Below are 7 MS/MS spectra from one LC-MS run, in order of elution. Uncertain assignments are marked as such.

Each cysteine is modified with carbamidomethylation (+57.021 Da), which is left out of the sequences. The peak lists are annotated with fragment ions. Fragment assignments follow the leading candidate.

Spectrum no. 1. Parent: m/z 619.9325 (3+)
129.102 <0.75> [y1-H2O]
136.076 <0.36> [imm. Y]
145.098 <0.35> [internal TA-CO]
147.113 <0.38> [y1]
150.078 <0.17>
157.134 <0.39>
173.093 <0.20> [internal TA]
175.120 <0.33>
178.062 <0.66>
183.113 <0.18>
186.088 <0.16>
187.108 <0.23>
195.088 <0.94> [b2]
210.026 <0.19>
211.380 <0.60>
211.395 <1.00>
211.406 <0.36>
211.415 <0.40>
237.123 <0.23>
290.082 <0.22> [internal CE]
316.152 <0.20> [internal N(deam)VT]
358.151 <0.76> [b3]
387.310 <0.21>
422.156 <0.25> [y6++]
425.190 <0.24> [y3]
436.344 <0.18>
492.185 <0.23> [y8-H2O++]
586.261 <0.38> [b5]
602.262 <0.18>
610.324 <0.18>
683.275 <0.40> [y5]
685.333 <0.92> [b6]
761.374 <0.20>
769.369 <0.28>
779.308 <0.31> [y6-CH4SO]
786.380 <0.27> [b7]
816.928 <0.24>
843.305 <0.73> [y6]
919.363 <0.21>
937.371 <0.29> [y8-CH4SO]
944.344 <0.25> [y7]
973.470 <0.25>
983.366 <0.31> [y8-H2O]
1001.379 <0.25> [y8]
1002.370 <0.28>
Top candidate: GHYLN(deam)VTAGTCEEM(ox)MK - uncertain, 50%; or GHYLN(deam)VTAGTCEEMM(ox)K - uncertain, 50%
These differ only in where the modification sits.
From protein: Ribulose bisphosphate carboxylase large chain (cbbL, P54205)

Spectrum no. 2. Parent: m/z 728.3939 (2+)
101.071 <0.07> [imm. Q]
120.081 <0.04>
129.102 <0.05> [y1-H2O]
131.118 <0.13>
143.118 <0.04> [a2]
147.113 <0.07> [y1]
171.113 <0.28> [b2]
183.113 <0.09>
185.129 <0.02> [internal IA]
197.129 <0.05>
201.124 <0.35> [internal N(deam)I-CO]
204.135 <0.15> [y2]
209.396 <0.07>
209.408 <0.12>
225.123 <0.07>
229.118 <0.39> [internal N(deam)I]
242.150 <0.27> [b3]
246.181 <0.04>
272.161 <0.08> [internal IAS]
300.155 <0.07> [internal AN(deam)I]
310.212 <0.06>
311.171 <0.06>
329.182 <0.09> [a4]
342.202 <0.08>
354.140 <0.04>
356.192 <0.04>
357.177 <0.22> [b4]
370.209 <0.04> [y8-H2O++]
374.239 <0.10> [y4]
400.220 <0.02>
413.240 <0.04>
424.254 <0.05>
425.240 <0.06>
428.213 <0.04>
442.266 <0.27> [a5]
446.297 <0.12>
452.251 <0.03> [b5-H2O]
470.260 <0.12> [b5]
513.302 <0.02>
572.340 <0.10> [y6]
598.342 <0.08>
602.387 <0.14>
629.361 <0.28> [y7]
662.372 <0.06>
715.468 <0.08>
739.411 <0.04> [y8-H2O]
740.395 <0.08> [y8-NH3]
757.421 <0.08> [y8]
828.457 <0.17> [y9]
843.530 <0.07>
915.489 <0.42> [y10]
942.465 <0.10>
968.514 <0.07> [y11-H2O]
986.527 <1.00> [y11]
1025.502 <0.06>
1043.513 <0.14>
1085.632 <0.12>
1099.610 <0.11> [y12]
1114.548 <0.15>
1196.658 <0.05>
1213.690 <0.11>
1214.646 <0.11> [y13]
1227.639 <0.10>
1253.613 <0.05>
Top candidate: LGAN(deam)IASAQGPTGLGK - secure, 99%
Formula: C62H106N18O22
Precursor error: +0.2 ppm
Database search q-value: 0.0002
From protein: Photosystem II CP43 reaction center protein (psbC, P09193)

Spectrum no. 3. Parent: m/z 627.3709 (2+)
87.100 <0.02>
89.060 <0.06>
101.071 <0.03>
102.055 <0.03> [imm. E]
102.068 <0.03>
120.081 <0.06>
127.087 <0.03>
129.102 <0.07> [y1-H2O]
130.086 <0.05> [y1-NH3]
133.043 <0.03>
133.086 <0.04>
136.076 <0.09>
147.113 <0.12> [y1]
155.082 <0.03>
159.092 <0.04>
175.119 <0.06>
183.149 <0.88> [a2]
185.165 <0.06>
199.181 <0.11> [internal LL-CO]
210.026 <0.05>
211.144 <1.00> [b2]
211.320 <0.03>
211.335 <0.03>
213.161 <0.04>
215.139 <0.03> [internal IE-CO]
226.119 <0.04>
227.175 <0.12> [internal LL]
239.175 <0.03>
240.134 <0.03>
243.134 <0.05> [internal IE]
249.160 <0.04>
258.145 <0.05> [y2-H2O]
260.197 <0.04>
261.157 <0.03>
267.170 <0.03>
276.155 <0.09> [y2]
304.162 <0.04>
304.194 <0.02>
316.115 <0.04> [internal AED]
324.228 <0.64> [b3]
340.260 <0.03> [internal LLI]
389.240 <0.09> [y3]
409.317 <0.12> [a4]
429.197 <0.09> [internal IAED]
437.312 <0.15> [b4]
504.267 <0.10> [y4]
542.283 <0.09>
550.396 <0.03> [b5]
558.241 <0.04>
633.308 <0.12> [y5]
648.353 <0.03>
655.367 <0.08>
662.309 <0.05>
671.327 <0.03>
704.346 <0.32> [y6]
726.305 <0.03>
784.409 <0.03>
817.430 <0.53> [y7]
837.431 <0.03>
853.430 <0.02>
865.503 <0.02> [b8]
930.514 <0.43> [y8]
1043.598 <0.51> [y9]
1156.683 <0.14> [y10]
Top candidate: PLLIIAEDIEK - secure, 99%
Formula: C58H100N12O18
Precursor error: -0.5 ppm
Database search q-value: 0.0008
From protein: Chaperonin GroEL 1 (groEL1, Q05972)

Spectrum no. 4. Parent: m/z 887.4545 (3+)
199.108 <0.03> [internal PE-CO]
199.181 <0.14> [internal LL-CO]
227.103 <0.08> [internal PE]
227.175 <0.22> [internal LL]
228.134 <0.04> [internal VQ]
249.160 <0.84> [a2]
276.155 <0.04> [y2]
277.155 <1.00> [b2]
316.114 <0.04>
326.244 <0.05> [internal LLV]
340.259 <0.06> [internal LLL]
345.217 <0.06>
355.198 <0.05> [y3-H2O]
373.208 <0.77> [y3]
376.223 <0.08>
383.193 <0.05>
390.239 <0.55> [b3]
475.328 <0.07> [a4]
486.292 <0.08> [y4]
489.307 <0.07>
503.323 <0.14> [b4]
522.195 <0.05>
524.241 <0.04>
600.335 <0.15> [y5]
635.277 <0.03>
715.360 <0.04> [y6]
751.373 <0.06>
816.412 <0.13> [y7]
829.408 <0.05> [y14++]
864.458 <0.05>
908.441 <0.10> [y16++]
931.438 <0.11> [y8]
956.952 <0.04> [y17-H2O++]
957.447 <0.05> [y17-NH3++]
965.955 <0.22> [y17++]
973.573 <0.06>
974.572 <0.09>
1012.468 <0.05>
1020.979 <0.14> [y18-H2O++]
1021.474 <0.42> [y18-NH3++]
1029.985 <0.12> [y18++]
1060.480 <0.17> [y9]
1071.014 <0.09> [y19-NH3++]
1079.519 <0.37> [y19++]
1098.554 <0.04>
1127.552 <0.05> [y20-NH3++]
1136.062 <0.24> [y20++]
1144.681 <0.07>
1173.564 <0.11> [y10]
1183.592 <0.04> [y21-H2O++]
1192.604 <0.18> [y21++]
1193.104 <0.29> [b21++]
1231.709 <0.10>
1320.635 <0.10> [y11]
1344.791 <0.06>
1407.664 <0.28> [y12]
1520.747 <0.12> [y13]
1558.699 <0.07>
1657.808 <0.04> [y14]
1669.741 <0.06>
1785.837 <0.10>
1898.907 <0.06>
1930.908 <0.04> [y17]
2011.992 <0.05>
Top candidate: YLLLVQN(deam)GTHLSFLEDTDNLPEK - secure, 99%
Formula: C120H186N28O40
Precursor error: +1.3 ppm
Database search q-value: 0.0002
From protein: Slr1944 protein (slr1944, P74506)

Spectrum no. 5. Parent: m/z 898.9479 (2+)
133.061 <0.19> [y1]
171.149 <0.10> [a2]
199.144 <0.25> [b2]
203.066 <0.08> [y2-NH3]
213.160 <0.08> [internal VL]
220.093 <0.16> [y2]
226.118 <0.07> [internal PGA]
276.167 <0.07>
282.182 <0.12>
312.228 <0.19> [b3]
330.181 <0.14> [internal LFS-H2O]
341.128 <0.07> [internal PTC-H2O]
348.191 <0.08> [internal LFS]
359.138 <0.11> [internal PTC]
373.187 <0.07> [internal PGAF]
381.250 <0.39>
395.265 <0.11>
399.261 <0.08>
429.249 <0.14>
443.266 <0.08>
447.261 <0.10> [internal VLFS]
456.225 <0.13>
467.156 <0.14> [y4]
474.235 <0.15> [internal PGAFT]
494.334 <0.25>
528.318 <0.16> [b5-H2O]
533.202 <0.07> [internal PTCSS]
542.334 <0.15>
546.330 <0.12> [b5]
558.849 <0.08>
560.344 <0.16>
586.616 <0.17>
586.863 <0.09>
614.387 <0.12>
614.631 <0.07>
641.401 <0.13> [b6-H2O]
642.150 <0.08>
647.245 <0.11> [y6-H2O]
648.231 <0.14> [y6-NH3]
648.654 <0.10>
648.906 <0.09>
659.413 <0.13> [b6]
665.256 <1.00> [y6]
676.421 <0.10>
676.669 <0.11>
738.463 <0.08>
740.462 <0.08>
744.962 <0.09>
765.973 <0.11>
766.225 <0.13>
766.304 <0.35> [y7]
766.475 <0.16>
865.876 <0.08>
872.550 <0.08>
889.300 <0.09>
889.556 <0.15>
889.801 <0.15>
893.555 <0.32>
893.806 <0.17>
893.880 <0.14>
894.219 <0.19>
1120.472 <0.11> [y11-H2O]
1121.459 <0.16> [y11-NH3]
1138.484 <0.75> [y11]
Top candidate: VVLFSLPGAFTPTCSSN - probable, 95%
Formula: C81H125N19O25S
Precursor error: -0.1 ppm
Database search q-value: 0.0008
From protein: Peroxiredoxin sll1621 (sll1621, P73728)

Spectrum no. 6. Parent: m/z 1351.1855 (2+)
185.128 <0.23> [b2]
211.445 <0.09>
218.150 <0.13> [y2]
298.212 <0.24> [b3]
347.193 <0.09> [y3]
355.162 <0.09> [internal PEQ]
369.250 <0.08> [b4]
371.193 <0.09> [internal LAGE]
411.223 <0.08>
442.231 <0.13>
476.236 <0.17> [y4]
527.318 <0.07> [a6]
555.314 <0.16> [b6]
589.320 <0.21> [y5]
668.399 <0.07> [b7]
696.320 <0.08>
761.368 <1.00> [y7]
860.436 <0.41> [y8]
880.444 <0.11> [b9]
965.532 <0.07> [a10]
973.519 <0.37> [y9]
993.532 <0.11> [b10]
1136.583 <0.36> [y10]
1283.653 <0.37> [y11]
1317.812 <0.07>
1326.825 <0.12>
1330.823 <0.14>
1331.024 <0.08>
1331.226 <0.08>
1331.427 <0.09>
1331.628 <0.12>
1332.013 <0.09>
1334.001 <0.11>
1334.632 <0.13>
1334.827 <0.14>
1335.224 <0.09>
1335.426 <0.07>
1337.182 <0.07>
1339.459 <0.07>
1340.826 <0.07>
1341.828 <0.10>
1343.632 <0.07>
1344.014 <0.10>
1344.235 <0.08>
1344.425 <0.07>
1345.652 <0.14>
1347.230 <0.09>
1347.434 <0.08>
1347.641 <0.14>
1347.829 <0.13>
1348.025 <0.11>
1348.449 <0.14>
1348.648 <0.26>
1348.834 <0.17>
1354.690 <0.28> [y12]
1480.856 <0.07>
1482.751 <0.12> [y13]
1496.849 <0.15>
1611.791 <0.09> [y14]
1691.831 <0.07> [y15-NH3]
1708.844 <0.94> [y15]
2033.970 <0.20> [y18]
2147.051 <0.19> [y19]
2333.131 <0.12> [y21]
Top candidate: AILAGELD(-h2o)DLPEQAFYLVGDIEEAK - uncertain, 45%; or AILAGELDD(-h2o)LPEQAFYLVGDIEEAK - uncertain, 45%
These differ only in where the modification sits.
From protein: ATP synthase subunit beta (atpD, P26527)

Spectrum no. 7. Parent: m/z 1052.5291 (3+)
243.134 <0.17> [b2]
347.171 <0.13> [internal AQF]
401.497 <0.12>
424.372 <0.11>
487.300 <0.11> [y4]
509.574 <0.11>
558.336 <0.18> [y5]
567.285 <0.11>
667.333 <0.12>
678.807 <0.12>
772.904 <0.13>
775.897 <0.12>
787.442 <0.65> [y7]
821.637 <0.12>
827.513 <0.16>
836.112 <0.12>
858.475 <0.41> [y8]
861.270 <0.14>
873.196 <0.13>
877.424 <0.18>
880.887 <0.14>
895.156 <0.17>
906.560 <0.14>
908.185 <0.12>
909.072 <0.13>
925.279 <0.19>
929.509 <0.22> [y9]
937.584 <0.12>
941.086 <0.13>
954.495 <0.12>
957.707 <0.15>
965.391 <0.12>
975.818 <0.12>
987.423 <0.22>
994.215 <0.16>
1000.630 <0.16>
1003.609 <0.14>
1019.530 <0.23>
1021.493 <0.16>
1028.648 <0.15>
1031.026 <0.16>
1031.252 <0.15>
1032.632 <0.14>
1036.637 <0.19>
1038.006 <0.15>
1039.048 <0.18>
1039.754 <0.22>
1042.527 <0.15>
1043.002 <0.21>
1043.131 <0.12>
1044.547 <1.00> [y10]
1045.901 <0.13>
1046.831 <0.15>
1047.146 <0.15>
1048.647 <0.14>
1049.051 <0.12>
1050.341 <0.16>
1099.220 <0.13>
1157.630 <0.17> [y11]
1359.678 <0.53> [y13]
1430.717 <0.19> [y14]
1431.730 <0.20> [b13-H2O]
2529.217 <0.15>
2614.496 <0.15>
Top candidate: LELAQFAELEAFSQFASDLDAATQAQLAR with an M+1 precursor - probable, 90%
Formula: C140H216N36O47
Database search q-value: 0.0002
From protein: ATP synthase subunit alpha (atpA, P27179)

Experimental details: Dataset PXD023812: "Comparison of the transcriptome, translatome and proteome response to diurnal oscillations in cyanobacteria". Species: Synechocystis sp. PCC 6803 substr. GT-I. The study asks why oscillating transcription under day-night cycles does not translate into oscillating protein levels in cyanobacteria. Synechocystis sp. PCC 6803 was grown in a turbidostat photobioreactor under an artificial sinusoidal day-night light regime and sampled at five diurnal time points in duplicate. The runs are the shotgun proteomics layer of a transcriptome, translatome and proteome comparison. Conditions of this sample: strain: PCC 6803 substrain GT-I; material: cells; medium: BG-11; setting: turbidostat photobioreactor, artificial day-night light regime, 7% CO2. Protease: trypsin. Fragmentation: HCD; instrument: Q Exactive HF.